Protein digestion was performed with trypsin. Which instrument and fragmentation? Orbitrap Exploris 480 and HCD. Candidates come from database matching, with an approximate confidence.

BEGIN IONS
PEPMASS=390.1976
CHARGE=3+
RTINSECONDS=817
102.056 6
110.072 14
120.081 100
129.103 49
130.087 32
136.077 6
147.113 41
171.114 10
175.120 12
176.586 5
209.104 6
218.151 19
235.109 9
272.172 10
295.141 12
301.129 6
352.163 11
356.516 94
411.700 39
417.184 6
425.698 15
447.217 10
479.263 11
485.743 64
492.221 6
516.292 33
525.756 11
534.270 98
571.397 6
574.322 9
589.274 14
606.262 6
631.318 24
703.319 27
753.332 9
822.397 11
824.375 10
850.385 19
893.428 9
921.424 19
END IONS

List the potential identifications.
TPGRYDNFAK
Confidence: 0.99

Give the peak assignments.
Imm-F at 120.081 | y9(2+) at 534.270 | y9(3+) at 356.516 | y8(2+) at 485.743 | y1-H2O at 129.103 | y1 at 147.113 | y1-NH3 at 130.087 | internal-PGRYDN at 703.319 | y2 at 218.151 | internal-PGRYD at 589.274 | y9-NH3(2+) at 525.756 | y4 at 479.263 | a2 at 171.114 | internal-GRYD at 492.221 | Imm-Y at 136.077